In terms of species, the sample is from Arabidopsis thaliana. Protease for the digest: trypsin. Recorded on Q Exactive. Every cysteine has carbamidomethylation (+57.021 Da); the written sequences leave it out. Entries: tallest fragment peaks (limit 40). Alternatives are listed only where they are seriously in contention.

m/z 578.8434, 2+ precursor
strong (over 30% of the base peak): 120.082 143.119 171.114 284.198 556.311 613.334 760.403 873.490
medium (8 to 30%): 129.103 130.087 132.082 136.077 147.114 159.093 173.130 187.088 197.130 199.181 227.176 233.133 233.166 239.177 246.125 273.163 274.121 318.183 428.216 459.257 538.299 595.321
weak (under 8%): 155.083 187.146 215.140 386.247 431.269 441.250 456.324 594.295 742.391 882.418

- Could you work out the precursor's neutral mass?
  Computed: 1155.672 Da. Method: (m/z − 1.00728) × 2.

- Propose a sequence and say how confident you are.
  GILLFGPPGTGK 98%

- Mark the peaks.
  120.082 -> imm. F, 129.103 -> y1-18, 130.087 -> y1-17, 143.119 -> a2, 147.114 -> y1, 155.083 -> int(GP), 171.114 -> b2, 199.181 -> int(IL-28), 227.176 -> int(IL), 284.198 -> b3, 318.183 -> int(LFG), 431.269 -> int(LLFG), 441.250 -> y5-18, 459.257 -> y5, 538.299 -> y6-18, 556.311 -> y6, 595.321 -> y7-18, 613.334 -> y7, 742.391 -> y8-18, 760.403 -> y8, 873.490 -> y9

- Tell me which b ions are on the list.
  b2 and b3.

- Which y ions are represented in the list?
  y1, y5, y6, y7, y8 and y9.

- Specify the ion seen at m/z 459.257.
  m/z 459.257 corresponds to y5, i.e. the last 5 residues (PGTGK), charge 1+.